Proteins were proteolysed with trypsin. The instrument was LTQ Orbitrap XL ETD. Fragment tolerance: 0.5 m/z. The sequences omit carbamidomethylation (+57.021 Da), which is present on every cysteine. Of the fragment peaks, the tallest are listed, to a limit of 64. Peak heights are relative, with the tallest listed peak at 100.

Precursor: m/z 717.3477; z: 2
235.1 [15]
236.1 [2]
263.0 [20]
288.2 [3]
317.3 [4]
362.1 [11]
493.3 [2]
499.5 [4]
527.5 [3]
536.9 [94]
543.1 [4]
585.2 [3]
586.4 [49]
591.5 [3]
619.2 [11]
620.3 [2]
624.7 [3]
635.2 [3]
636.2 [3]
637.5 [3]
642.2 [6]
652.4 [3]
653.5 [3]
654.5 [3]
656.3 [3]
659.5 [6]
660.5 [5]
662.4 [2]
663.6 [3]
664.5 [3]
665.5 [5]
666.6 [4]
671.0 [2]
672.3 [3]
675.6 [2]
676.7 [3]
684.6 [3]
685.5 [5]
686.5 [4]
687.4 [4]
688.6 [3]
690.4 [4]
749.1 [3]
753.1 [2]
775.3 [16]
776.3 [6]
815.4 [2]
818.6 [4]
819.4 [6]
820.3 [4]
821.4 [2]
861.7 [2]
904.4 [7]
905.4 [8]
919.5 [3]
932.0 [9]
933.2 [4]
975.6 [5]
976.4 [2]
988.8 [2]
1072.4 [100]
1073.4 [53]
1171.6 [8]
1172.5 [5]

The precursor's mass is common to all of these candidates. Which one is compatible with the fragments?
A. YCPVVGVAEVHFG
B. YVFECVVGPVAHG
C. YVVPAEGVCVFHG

Option C. Count the b and y ions that match: 7 for A, 5 for B and 13 for C.

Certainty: 99%
Peak annotations: a2 (235.1), b2 (263.0), b3 (362.1), y10++ (536.9), y11++ (586.4), y5 (619.2), y5 isotope (620.3), b6 (659.5), y7 (775.3), y7 isotope (776.3), b8 (815.4), y8 (904.4), y10 (1072.4), y10 isotope (1073.4), y11 (1171.6), y11 isotope (1172.5)